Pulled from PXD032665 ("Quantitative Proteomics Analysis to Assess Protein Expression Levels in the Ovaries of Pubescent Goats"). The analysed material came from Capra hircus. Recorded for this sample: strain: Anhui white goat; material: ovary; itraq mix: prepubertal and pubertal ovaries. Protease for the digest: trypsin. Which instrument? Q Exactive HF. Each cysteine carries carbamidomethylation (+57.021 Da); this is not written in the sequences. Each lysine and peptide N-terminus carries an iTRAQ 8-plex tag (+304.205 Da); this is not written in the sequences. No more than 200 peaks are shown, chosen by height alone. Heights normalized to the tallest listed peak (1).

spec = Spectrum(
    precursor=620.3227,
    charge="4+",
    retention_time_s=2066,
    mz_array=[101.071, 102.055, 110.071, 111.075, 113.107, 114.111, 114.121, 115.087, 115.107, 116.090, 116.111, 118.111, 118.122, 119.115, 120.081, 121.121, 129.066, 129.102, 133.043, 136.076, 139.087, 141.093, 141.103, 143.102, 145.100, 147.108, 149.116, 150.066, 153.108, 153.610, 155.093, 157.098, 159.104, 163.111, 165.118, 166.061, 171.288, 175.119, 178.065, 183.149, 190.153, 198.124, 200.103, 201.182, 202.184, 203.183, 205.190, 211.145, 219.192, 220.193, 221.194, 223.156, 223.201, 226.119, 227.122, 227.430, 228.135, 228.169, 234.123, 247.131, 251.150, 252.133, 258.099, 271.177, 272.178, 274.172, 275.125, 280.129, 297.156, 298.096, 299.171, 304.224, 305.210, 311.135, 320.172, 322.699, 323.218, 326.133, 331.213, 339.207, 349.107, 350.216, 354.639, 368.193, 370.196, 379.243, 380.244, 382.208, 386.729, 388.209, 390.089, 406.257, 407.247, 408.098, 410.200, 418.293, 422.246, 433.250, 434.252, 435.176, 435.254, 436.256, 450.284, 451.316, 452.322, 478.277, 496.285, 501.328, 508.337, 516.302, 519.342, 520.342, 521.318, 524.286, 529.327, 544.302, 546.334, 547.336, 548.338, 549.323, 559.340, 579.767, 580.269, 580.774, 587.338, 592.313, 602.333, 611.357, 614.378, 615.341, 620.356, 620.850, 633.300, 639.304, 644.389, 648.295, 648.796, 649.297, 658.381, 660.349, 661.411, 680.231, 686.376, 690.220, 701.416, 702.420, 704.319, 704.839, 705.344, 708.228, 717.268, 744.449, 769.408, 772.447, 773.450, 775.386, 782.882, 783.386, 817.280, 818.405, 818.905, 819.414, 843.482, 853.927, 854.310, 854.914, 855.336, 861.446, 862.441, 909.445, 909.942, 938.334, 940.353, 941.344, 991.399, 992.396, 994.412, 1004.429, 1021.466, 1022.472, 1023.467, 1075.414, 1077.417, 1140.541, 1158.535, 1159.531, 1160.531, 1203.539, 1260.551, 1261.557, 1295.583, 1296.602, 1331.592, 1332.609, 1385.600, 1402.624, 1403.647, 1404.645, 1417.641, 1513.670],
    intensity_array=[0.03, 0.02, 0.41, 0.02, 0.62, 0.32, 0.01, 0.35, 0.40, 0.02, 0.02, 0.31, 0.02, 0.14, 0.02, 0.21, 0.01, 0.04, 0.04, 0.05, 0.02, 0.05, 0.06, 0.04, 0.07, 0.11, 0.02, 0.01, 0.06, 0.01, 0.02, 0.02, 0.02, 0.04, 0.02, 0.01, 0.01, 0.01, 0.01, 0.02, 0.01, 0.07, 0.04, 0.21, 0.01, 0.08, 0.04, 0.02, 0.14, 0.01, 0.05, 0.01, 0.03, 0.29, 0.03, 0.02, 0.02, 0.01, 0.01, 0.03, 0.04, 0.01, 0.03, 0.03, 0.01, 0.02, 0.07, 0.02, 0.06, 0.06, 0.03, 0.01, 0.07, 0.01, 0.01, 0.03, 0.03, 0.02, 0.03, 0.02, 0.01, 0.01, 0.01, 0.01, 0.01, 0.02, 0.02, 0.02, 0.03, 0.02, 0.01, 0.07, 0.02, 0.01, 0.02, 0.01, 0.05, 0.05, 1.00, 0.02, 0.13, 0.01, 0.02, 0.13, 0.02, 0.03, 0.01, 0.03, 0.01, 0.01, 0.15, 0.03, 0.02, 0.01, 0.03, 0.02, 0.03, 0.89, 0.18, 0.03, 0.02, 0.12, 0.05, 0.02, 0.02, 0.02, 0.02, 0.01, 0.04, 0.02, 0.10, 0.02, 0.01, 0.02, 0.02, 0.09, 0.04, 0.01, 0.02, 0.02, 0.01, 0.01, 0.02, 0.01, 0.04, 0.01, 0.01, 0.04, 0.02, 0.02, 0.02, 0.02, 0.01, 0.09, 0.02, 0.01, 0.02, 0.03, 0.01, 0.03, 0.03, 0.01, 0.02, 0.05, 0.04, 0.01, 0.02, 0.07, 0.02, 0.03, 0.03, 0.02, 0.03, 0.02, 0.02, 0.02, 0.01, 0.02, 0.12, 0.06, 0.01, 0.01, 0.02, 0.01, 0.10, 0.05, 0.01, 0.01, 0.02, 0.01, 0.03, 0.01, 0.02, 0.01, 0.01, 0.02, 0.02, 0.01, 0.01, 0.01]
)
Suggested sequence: ELPQAAGVLHHCCSYK
Match confidence: very high, 99%
Competing matches: n/a
Explained intensity: 70%
Protein: Amine oxidase (LOC102169793, A0A452F378)
Residues: 186-201
Taxon: Capra hircus
Neutral mass: 2477.262 Da
Peak identities:
y_1 451.316
y_2 614.378
y_3 701.416
y_4 861.446
y_5 1021.466
y_6 1158.535
y_6(2+) 579.767
y_7 1295.583
y_7(2+) 648.295
y_8(2+) 704.839
y_10(2+) 782.882
y_11(2+) 818.405
y_12(2+) 853.927
b_1 434.252
b_2 547.336
b_3 644.389
b_4 772.447
b_5 843.482
y_5-NH3 1004.429
y_13-NH3(2+) 909.445
b_2-H2O 529.327
a_1 406.257
a_2 519.342
a_4 744.449
int(AG) 129.066
int(GV-CO) 129.102
int(GV) 157.098
int(LP-CO) 183.149
int(PQ-CO) 198.124
int(QA) 200.103
int(LP) 211.145
int(LH-CO) 223.156
int(PQ) 226.119
int(AGV) 228.135
int(HH-CO) 247.131
int(LH) 251.150
int(HH) 275.125
int(PQA) 297.156
int(HC) 298.096
int(AAGV) 299.171
int(VLH) 350.216
int(PQAA) 368.193
int(LHH) 388.209
int(CCS-H2O) 390.089
int(CCS) 408.098
imm Q 101.071
imm E 102.055
imm H 110.071
imm C(cam) 133.043
imm Y 136.076
cleaved tag 305.210
tag reporter 113.107
tag reporter 114.111
tag reporter 114.121
tag reporter 115.107
tag reporter 116.111
tag reporter 118.111
tag reporter 118.122
tag reporter 119.115
tag reporter 121.121
imm H+i 111.075
int(PQ)+i 227.122
b_1+i 435.254
b_1+2i 436.256
y_1+i 452.322
a_2+i 520.342
b_2+i 548.338
y_6(2+)+i 580.269
y_6(2+)+2i 580.774
y_7(2+)+i 648.796
y_7(2+)+2i 649.297
y_3+i 702.420
y_8(2+)+i 705.344
b_4+i 773.450
y_10(2+)+i 783.386
y_11(2+)+i 818.905
y_11(2+)+2i 819.414
y_13-NH3(2+)+i 909.942
y_5+i 1022.472
y_5+2i 1023.467
y_6+i 1159.531
y_6+2i 1160.531